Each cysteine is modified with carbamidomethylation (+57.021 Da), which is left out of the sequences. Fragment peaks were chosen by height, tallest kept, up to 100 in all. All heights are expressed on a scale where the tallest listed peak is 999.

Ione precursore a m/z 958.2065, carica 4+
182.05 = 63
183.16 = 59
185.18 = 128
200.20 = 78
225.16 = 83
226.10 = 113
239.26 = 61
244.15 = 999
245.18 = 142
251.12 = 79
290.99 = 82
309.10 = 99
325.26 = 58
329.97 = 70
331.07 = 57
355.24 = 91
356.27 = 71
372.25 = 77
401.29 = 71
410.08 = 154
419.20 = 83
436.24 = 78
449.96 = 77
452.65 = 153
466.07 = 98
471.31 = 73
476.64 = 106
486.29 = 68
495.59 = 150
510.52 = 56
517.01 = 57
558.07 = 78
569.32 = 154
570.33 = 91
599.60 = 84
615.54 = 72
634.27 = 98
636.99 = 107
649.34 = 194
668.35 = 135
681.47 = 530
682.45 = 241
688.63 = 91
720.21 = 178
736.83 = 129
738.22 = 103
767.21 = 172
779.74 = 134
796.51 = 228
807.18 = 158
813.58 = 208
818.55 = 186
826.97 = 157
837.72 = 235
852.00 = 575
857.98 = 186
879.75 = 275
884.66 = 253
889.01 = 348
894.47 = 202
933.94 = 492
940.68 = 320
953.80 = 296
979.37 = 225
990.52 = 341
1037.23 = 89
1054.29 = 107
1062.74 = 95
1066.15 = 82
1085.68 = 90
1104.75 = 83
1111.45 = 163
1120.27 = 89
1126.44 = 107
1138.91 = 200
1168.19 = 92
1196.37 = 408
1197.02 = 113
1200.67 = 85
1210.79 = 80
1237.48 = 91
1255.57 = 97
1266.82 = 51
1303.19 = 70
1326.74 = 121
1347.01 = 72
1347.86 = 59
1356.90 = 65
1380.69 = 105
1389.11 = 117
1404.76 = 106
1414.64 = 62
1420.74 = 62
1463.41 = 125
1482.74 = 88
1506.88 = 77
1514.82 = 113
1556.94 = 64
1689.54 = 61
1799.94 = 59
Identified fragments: 185.18 = b2, 226.10 = y2-H2O, 244.15 = y2, 355.24 = y3-NH3, 372.25 = y3, 410.08 = y7^2 or b4-NH3, 471.31 = y4, 486.29 = a5, 569.32 = y10^2, 634.27 = b6-NH3, 681.47 = y6, 682.45 = y6 M+1, 738.22 = b7, 818.55 = y7, 933.94 = parent-H3PO4^4, 953.80 = parent-H2O^4, 990.52 = y9, 1037.23 = y20^2, 1126.44 = b10-NH3, 1196.37 = b34^3, 1347.01 = b26^2, 1414.64 = b13
Likeliest peptide: SPQNSHSHST[Phospho]PSSSVRPNSPSPTALAFGDHPIVQPK selected as M+1
Chance of being right: 40%
Other candidates: SPQNSHSHS[Phospho]TPSSSVRPNSPSPTALAFGDHPIVQPK selected as M+1 (confidence 15%); SPQNSHS[Phospho]HSTPSSSVRPNSPSPTALAFGDHPIVQPK selected as M+1 (confidence 5%); SPQNS[Phospho]HSHSTPSSSVRPNSPSPTALAFGDHPIVQPK selected as M+1 (confidence 5%)
Positional isomers that this scan does not fully resolve.
Observed mass: 3828.797 Da (M+1 peak)

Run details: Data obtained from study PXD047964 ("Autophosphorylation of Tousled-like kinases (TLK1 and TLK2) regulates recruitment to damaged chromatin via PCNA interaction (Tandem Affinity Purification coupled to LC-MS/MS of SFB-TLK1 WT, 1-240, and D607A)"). Sample origin: Homo sapiens. Recorded for this sample: strain: HEK293T; material: cells; treatment: tandem affinity purification with SFB-TLK1 bait; extract: streptavidin and S-protein affinity purified complexes. Digested with trypsin. The mass spectrometer used for acquisition was Orbitrap Fusion Lumos. MS2 resolution: low (0.5 m/z tolerance).